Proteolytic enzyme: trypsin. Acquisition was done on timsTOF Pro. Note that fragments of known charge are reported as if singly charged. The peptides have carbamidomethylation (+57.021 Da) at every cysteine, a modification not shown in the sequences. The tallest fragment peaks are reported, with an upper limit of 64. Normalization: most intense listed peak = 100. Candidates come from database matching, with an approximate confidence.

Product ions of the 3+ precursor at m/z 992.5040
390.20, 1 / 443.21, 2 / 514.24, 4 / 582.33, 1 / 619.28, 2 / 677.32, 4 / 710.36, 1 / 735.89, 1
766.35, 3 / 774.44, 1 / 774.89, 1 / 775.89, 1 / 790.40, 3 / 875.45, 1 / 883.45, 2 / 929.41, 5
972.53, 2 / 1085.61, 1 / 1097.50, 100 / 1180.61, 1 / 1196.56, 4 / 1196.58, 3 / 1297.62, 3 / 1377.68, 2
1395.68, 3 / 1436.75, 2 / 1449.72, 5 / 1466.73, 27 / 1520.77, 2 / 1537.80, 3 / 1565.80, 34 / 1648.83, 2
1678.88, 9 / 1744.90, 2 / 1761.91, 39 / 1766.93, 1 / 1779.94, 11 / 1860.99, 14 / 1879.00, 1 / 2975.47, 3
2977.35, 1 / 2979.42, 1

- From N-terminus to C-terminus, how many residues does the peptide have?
  It has 27 residues.

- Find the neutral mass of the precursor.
  2974.490 Da, found by subtracting 1.00728 from the m/z and multiplying the difference by 3.

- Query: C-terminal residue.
  R, arginine.

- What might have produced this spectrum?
  EIAEAYLGHPVTNAVITVPAYFNDSQR
Chance of being right: 99%
Alternatives: none in contention

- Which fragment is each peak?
  y9: 1097.50
b17-H2O: 1761.91
b15: 1565.80
b14: 1466.73
b18-H2O: 1860.99
b17: 1779.94
b16: 1678.88
b14-NH3: 1449.72
y7: 929.41
b5: 514.24
b6: 677.32
b7: 790.40
y6: 766.35
a15: 1537.80
y10: 1196.58
y11: 1297.62
b13: 1395.68
b4: 443.21
b13-H2O: 1377.68
y5: 619.28
b15-NH3++: 774.89
b11: 1180.61
internal PVTNAV: 582.33
b18: 1879.00
y3: 390.20